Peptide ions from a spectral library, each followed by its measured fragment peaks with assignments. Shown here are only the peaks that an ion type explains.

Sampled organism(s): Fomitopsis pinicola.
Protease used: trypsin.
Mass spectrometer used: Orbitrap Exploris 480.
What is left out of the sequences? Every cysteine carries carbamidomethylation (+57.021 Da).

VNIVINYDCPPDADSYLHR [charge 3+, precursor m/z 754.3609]
(133.043 0.129) = immonium C(cam)
(136.076 0.121) = immonium Y
(175.118 0.221) = y(1)
(185.165 0.119) = int. IV-28
(197.093 0.148) = b(2)-17
(200.140 0.124) = int. NI-28
(213.159 0.105) = int. IV
(214.118 1.000) = b(2)
(228.134 0.225) = int. NI
(250.119 0.114) = int. NY-28
(278.113 0.147) = int. NY
(327.203 0.583) = b(3)
(393.139 0.143) = int. NYD
(426.273 0.169) = b(4)
(537.254 0.111) = y(9)^2
(585.782 0.545) = y(10)^2
(675.363 0.214) = y(5)
(861.426 0.134) = y(7)
(976.456 0.087) = y(8)
(1073.505 0.394) = y(9)
(1170.558 0.850) = y(10)
(1330.573 0.136) = y(11)
(1445.618 0.113) = y(12)
Chance of being right: 0.99

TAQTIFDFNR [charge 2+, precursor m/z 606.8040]
(120.081 0.534) = immonium F
(145.098 0.797) = a(2)
(173.092 0.312) = b(2)
(175.119 0.377) = y(1)
(187.144 0.276) = int. TI-28
(215.139 0.390) = int. TI
(436.231 0.423) = y(3)
(511.757 0.258) = y(8)-18^2
(551.260 0.453) = y(4)
(698.327 1.000) = y(5)
(811.414 0.400) = y(6)
(912.457 0.663) = y(7)
Chance of being right: 0.99